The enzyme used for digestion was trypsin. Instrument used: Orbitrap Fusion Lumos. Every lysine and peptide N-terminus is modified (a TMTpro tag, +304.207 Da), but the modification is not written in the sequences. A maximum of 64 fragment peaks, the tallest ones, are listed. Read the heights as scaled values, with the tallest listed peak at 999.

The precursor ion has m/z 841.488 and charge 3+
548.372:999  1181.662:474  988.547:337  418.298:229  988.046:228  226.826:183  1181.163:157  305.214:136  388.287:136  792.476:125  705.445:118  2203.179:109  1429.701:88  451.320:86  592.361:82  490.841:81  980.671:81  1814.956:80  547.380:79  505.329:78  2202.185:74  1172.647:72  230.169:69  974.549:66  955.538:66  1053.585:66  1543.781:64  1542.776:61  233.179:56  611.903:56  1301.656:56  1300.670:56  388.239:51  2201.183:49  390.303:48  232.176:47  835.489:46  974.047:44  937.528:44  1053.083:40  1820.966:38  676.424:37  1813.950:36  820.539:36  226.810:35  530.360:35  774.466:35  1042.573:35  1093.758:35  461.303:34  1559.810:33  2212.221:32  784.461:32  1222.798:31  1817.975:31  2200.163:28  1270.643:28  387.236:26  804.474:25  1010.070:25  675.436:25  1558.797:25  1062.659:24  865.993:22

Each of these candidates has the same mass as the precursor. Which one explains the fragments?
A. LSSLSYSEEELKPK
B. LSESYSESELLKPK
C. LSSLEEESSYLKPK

Answer: A
b and y ions matched in the spectrum: 22 for A, 12 for B and 14 for C.

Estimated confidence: confident
Peak labels: 305.214 -> intact tag, 390.303 -> a1, 418.298 -> b1, 451.320 -> y1, 490.841 -> y3^2, 505.329 -> b2, 530.360 -> y2-H2O, 547.380 -> y4^2, 548.372 -> y2, 592.361 -> b3, 611.903 -> y5^2, 675.436 -> int(ELK), 676.424 -> y6^2, 705.445 -> b4, 774.466 -> b5-H2O, 784.461 -> y8^2, 792.476 -> b5, 804.474 -> int(EELK), 835.489 -> prec-H2O^3, 865.993 -> y9^2, 937.528 -> b6-H2O, 955.538 -> b6, 980.671 -> y3, 988.046 -> b12^2, 988.547 -> b12^2 M+1, 1042.573 -> b7, 1053.083 -> y13^2, 1053.585 -> y13^2 M+1, 1093.758 -> y4, 1222.798 -> y5, 1429.701 -> b10, 1542.776 -> b11, 1543.781 -> b11 M+1